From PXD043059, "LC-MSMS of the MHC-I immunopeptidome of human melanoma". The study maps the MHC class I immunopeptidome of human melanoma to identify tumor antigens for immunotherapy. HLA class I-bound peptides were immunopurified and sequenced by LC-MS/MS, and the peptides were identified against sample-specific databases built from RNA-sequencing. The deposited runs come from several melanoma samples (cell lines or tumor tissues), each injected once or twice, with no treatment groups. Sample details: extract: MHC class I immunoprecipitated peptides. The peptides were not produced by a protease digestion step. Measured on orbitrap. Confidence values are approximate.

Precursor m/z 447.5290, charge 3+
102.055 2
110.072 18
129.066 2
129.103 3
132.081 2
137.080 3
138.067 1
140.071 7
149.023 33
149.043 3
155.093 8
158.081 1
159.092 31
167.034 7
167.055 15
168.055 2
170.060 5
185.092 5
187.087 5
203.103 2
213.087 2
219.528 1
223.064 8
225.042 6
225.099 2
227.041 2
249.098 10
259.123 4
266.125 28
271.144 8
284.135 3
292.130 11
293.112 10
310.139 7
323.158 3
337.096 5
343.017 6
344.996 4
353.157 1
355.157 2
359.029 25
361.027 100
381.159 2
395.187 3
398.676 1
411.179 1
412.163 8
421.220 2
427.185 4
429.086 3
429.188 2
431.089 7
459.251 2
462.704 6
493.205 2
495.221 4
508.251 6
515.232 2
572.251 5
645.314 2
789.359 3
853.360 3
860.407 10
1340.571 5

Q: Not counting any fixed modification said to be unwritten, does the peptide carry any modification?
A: The answer is yes: oxidation on M9.

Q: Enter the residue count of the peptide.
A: The peptide has 11 residues.

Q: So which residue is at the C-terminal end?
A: That is tyrosine (Y).

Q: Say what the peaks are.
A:
572.251  y4
355.157  y5 2+ +H
398.676  y6 2+ +S
853.360  y7 +G
427.185  y7 2+
462.704  y8 2+ +A
421.220  y3-CH4SO
508.251  y4-CH4SO
645.314  y5-CH4SO
323.158  y5-CH4SO 2+
789.359  y7-CH4SO
395.187  y7-CH4SO 2+
860.407  y8-CH4SO
213.087  b2-H2O
102.055  a1
203.103  a2
1340.571  prec
110.072  Imm-H
159.092  Imm-W

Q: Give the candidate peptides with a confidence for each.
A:
- ETWAGSHSM[+15.9949]RY | 99%

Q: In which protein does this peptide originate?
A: HLA class I histocompatibility antigen, B alpha chain (HLA-B, P01889), residues 21 to 31 (not unique: other genes encoding it, 1).

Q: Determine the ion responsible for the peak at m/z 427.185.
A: m/z 427.185 is due to y7 2+, that is, the last 7 residues (GSHSMRY), charge 2+.